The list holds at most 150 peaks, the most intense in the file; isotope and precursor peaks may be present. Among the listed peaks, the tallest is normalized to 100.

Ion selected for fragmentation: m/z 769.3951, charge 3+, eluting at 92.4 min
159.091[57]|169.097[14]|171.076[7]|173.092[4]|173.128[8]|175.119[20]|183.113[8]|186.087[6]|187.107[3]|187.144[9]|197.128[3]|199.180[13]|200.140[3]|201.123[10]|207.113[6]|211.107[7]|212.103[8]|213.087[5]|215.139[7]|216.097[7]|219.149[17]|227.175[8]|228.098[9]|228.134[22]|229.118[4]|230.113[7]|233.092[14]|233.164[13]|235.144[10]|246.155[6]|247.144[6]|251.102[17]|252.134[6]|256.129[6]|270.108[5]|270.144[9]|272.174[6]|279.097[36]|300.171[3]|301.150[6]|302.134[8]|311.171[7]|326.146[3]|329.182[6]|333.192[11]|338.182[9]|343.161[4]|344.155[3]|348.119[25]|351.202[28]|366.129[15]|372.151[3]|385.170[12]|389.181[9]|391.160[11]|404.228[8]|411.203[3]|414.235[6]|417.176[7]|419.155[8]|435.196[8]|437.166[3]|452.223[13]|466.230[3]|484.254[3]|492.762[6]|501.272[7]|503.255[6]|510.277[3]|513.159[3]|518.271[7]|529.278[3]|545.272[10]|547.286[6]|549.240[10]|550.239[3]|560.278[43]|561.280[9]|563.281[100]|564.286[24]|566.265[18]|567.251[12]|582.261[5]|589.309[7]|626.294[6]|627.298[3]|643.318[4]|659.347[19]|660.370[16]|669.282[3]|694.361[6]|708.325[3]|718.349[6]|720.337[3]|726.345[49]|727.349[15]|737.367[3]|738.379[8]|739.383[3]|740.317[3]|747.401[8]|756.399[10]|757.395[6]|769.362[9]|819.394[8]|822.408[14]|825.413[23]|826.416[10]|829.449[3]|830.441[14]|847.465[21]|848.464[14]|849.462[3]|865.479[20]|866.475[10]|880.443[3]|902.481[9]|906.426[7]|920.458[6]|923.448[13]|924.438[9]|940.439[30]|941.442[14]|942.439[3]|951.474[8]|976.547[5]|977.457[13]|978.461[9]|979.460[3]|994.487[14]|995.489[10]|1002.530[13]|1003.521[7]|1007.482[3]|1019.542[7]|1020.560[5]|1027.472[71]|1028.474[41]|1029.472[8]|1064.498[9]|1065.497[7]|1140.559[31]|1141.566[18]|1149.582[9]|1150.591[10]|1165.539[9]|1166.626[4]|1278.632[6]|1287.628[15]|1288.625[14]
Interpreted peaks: 351.202 y3; 466.230 y4; 563.281 y5; 726.345 y6; 825.413 y7; 940.439 y8; 1027.472 y9; 1140.559 y10; 1287.628 y11; 880.443 y15++; 247.144 b2; 547.286 b5; 660.370 b6; 747.401 b7; 1019.542 b9; 510.277 b9++; 1166.626 b10; 333.192 y3-H2O; 545.272 y5-H2O; 529.278 b5-H2O; 830.441 b8-H2O; 1002.530 b9-NH3; 501.272 b9-H2O++; 1149.582 b10-NH3; 219.149 a2; 270.108 internal PDG; 301.150 internal KGD; 302.134 internal SDV; 414.235 internal KGDI; 417.176 internal PDGF; 564.286 y5 M+1; 727.349 y6 M+1; 826.416 y7 M+1; 941.442 y8 M+1; 942.439 y8 M+2; 1028.474 y9 M+1; 1029.472 y9 M+2; 1141.566 y10 M+1; 1150.591 b10-NH3 M+1; 1288.625 y11 M+1
Putative IDs:
1. FVKGDISTK(carb)FLSDVYPDGFK (confidence 90%)
PTMs: carbamylation on K9 | Precursor mass error: +0.2 ppm | Bonds covered: 13 of 19 | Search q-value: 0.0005 | Observed mass: 2305.163 Da

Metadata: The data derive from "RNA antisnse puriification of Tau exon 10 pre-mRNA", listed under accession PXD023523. The sample was obtained from Homo sapiens. Recorded for this sample: strain: SH-SY5Y; material: cells; genotype: stably expressing Tau minigene; treatment: GAPDH mRNA probe pull-down (control); extract: RNA antisense purification after UV crosslinking. Enzyme: trypsin. Instrument: Q Exactive HF; fragmentation: HCD.